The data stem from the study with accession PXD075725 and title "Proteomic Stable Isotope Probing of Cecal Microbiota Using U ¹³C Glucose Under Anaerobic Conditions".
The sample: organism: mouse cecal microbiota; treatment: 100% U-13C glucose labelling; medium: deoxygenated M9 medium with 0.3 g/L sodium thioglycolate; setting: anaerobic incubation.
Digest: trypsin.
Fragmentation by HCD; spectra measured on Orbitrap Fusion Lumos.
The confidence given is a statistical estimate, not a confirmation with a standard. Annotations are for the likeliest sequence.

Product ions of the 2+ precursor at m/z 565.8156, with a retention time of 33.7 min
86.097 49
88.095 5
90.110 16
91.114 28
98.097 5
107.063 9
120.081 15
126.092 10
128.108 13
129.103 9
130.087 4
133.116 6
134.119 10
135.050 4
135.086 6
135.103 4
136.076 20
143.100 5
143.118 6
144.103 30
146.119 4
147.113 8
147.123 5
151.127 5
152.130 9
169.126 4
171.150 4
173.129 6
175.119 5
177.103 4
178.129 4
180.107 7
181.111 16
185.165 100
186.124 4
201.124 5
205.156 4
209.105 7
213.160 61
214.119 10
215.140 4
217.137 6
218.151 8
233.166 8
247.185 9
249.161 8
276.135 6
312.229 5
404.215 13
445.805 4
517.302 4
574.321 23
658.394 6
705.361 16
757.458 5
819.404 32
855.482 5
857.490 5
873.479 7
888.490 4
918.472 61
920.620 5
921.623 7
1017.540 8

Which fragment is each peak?
y1: 147.113
y2: 218.151
y4: 404.215
y5: 517.302
y6: 574.321
y7: 705.361
y8: 819.404
y9: 918.472
y10: 1017.540
b2: 213.160
b3: 312.229
y1-H2O: 129.103
y1-NH3: 130.087
y2-NH3: 201.124
a2: 185.165
internal-VN-CO: 186.124
internal-VN: 214.119
imm. L/I: 86.097

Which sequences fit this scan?
- IVVNMGIGEAK	very strong

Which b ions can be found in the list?
b2 and b3.

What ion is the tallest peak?
Ion: a2. m/z: 185.165. Corresponds to the first 2 residues (IV), charge 1+, minus CO.

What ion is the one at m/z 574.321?
m/z 574.321: y6, the last 6 residues (GIGEAK), charge 1+.